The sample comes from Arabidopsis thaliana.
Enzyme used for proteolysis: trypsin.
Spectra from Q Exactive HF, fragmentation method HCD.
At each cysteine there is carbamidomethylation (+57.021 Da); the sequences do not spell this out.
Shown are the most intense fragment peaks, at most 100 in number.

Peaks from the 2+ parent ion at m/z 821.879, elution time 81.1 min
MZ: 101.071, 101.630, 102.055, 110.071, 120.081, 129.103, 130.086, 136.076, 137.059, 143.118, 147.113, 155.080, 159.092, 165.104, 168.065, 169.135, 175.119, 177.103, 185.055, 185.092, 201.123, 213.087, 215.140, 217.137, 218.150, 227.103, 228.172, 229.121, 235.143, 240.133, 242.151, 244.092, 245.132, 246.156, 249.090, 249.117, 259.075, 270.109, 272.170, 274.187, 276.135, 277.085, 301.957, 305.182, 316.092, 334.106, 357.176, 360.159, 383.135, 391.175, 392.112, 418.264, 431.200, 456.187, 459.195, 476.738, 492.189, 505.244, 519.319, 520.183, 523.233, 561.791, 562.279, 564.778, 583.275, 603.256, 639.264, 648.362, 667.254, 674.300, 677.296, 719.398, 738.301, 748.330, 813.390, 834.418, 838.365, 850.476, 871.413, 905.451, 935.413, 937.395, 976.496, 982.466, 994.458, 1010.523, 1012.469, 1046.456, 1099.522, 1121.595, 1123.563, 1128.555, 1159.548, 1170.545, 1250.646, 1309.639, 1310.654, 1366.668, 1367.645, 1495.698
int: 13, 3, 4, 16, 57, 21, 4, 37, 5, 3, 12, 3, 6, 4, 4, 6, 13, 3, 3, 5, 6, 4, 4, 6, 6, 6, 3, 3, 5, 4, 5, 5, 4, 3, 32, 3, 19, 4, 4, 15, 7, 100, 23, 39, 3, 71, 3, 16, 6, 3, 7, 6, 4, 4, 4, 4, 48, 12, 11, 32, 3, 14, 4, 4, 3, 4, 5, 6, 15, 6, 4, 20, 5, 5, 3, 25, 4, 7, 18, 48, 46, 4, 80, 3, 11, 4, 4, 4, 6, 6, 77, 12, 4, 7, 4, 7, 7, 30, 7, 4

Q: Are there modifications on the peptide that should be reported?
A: Yes. Present: oxidation on M1.

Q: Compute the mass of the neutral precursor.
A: Computed: 1641.743 Da. Method: (m/z − 1.00728) × 2.

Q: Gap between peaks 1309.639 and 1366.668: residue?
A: The match is glycine (G): gap 57.029, residue mass 57.021.

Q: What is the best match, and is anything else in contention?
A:
1. M[Oxidation]EGWFAADAETISAK (prob. 0.99)

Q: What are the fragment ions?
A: b2 277.085, y10 976.496, y11 1123.563, b3 334.106, imm F 120.081, a4 492.189, y9 905.451, y3 305.182, a2 249.090, b4 520.183, y13 1366.668, y8 834.418, y1-H2O 129.103, y7 719.398, b2-H2O 259.075, b5 667.254, y1 147.113, y5 519.319, y12 1309.639, y12 13C 1310.654, y2-NH3 201.123, imm W 159.092, y4 418.264, y2 218.150, y6 648.362, b6 738.301, b4-CH4SO 456.187, y11++ 562.279, b2-CH4SO 213.087, b5-CH4SO 603.256, y1-NH3 130.086, b3-CH4SO 270.109, y14 1495.698, int TI 215.140, imm E 102.055, b3-H2O 316.092, int GWF 391.175

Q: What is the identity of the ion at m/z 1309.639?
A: m/z: 1309.639 | Ion: y12 | Description: the last 12 residues (WFAADAETISAK), charge 1+

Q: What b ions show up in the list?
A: b2, b3, b4, b5 and b6.

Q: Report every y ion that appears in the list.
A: y1, y2, y3, y4, y5, y6, y7, y8, y9, y10, y11, y12, y13 and y14.